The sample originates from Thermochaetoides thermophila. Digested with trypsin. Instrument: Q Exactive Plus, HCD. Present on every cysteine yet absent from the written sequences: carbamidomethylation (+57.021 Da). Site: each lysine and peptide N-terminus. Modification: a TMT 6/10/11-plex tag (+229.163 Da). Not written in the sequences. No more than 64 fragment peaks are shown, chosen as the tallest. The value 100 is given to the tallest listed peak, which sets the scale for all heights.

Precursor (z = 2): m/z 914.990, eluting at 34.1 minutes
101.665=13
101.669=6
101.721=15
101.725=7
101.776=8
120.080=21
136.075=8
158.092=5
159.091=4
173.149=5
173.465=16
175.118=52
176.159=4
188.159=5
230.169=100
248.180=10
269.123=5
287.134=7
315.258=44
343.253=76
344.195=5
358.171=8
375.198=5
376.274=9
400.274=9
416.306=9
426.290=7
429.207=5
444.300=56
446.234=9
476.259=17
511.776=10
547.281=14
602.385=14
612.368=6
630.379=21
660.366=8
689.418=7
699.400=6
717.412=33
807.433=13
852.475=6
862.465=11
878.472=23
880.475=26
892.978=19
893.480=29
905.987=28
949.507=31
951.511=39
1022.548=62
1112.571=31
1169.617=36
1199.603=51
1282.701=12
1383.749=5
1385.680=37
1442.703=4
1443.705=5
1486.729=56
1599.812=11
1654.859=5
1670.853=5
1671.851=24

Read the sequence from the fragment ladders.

Since the precursor at m/z 914.990 has charge 2+, its neutral mass is 1827.965 Da.

Start at 19.018 (water plus a proton) and follow the y series from the C-terminus:
y1 175.118: +156.100 = R
y3 375.198: +200.080 = possibly A + E (order not shown)
y4 446.234: +71.036 = A
y5 547.281: +101.047 = T
y6 660.366: +113.085 = L/I
y7 807.433: +147.067 = F
y8 878.472: +71.039 = A
y9 949.507: +71.035 = A
y10 1112.571: +163.064 = Y
y11 1199.603: +87.032 = S
y12 1385.680: +186.077 = W
y13 1486.729: +101.049 = T
What remains between the final y ion and the whole peptide (MH+)? 342.24 = L/I with the terminal +229.16

b series, N-terminal end first, starting from the mass of a proton (1.007):
b1 343.253: +342.246 = L/I with the terminal +229.16
b2 444.300: +101.047 = T
b3 630.379: +186.079 = W
b4 717.412: +87.033 = S
b5 880.475: +163.063 = Y
b6 951.511: +71.036 = A
b7 1022.548: +71.037 = A
b8 1169.617: +147.069 = F
b9 1282.701: +113.084 = L/I
b10 1383.749: +101.048 = T
b? 1654.859: +271.110 = possibly D + R (order not shown)
Gap between the last b ion and the whole peptide (MH+, less water): 156.10 = R

These steps get as far as LTWSYAAFLTA<200.080>R, leaving the gaps open. Leu and Ile weigh the same, so both are written L.

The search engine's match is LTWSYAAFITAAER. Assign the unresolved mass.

200.080: AE, 200.080 by calculation
Total: 1827.972 Da calculated, 1827.965 Da from the precursor.

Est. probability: 0.99
Fragment annotation: 175.118 [y1], 375.198 [y3], 446.234 [y4], 547.281 [y5], 660.366 [y6], 807.433 [y7], 878.472 [y8], 949.507 [y9], 1112.571 [y10], 1199.603 [y11], 1385.680 [y12], 1486.729 [y13], 343.253 [b1], 444.300 [b2], 630.379 [b3], 717.412 [b4], 880.475 [b5], 951.511 [b6], 1022.548 [b7], 1169.617 [b8], 1282.701 [b9], 1383.749 [b10], 1654.859 [b13], 158.092 [y1-17], 287.134 [y2-17], 358.171 [y3-17], 429.207 [y4-17], 426.290 [b2-18], 612.368 [b3-18], 699.400 [b4-18], 862.465 [b5-18], 315.258 [a1], 416.306 [a2], 602.385 [a3], 689.418 [a4], 852.475 [a5], 905.987 [prec-18^2], 120.080 [immonium F], 136.075 [immonium Y], 159.091 [immonium W], 230.169 [tag ion]